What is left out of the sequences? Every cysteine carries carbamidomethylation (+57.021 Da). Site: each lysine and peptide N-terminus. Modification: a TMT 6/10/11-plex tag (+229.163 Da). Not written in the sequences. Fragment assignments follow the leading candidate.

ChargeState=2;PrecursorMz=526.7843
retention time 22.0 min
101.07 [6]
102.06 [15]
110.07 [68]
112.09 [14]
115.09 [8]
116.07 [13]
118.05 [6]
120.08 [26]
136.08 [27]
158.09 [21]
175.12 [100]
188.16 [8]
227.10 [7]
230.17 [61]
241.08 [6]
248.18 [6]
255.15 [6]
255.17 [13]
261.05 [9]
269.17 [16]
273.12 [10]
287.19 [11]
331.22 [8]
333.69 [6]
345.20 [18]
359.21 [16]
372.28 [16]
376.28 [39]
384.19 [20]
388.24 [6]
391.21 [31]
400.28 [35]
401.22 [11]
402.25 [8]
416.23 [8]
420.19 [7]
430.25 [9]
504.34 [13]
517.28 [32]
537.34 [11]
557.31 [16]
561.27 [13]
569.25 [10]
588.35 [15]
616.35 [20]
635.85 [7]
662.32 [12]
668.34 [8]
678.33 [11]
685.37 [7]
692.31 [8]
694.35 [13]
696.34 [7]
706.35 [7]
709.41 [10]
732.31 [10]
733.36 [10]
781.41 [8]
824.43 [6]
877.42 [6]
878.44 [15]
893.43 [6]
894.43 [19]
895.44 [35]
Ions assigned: 175.12 [y1 +R], 694.35 [y6], 359.21 [b1 +E], 430.25 [b2 +A], 517.28 [b3 +S], 616.35 [b4 +V], 878.44 [b6 +FD], 158.09 [y1-NH3], 273.12 [y2-NH3], 420.19 [y3-NH3], 331.22 [a1], 402.25 [a2], 588.35 [a4], 102.06 [imm(E)], 112.09 [imm(R-NH3)], 120.08 [imm(F)], 230.17 [tag ion]
Proposed sequence: EASVFDR, 95%
Elemental formula: C43[13C]4H74N11[15N]O15
Error: +3.7 ppm
Explained intensity: 38%
Bond coverage: 5 of 6
Protein: Matrix-remodeling-associated protein 5 (MXRA5, Q9NR99)
Species: Homo sapiens
Precursor neutral mass: 1051.554 Da

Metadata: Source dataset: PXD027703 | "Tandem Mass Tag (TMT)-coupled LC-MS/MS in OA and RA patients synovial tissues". The biological source of the sample is Homo sapiens. Recorded for this sample: run type: fraction series; material: synovial tissue; mixed groups: rheumatoid arthritis pools and osteoarthritis pools; extract: high pH reversed-phase peptide fraction. Proteolysis: trypsin. Setup: Q Exactive, HCD.